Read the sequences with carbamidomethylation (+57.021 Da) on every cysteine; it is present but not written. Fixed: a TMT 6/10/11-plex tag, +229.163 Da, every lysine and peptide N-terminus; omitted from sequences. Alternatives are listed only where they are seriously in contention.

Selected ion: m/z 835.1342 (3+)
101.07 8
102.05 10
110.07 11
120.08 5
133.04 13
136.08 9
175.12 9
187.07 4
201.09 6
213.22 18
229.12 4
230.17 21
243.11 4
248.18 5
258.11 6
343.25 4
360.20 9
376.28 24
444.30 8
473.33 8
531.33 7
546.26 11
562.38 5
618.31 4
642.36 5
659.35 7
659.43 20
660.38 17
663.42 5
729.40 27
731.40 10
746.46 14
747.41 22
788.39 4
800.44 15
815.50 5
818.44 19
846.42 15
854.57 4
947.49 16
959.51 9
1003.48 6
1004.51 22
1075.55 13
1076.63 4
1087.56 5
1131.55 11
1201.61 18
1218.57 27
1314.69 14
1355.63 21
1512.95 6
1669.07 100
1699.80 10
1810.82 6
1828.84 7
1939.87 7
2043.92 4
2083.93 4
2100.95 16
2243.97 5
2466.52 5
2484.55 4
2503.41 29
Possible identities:
1. EQMIDLQNLLTTQSPSVK [99%]
Mods: only the fixed ones
Error: +1.5 ppm
Backbone bonds with an ion: 11 of 17
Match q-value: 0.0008
Protein match: U3 small nucleolar RNA-associated protein 14 homolog A (UTP14A, Q9BVJ6)
Protein positions: 556-573
Residues the ladder does not order: E1-M3, L10-Q13, S16-V17
Explained peaks:
| m/z | ion |
|---|---|
| 376.28 | y1 |
| 230.17 | cleaved tag |
| 659.43 | y4 |
| 1201.61 | b8 |
| 846.42 | b5 |
| 1314.69 | b9 |
| 746.46 | y5 |
| 102.05 | imm(E) |
| 731.40 | b4 |
| 959.51 | b6 |
| 101.07 | imm(Q) |
| 1087.56 | b7 |
| 562.38 | y3 |
| 618.31 | b3 |

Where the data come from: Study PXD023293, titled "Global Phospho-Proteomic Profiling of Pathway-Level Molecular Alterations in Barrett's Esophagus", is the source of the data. This one is from Homo sapiens. Conditions of this sample: material: esophageal biopsy; multiplexed: Barrett's esophagus, paired adjacent normal and non-Barrett's control biopsies. Proteins were subjected to digestion with trypsin. Data were collected on Q Exactive HF-X. Fragment peaks have been charge-reduced to 1+ wherever their charge could be determined.